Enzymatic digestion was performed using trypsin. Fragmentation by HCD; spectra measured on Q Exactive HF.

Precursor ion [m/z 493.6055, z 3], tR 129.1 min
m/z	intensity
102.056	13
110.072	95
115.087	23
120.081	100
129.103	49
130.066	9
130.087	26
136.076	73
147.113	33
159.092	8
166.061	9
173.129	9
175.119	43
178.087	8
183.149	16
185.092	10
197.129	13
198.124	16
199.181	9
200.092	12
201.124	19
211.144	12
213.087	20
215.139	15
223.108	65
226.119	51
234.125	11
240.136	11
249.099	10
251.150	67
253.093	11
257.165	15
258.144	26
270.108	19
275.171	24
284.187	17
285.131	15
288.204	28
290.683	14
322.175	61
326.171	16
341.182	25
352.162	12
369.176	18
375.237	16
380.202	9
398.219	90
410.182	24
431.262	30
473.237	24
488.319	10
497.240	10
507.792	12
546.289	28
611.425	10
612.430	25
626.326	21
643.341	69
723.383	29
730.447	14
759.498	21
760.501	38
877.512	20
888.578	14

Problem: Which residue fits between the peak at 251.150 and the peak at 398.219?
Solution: The interval measures 147.069 and matches phenylalanine (F), residue mass 147.068.

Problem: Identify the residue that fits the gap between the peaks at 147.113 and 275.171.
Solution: A residue mass of 128.059, that of glutamine (Q), matches the observed gap of 128.058.

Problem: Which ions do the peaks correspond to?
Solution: H immonium (110.072); F immonium (120.081); y1-H2O+ (129.103); y1-NH3+ (130.087); y1+ (147.113); internal PI-CO (183.149); internal PD-CO (185.092); internal PI (211.144); internal PD (213.087); b2+ (251.150); y2-NH3+ (258.144); internal PDG (270.108); y2+ (275.171); y6++ (322.175); internal PID (326.171); internal PDGV (369.176); b3+ (398.219); y4+ (431.262); internal FPID (473.237); internal PDGVQ (497.240); y5+ (546.289); y6+ (643.341); b6+ (723.383)

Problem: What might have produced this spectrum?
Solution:
#1 LHFPIDLPDGVQK: 0.99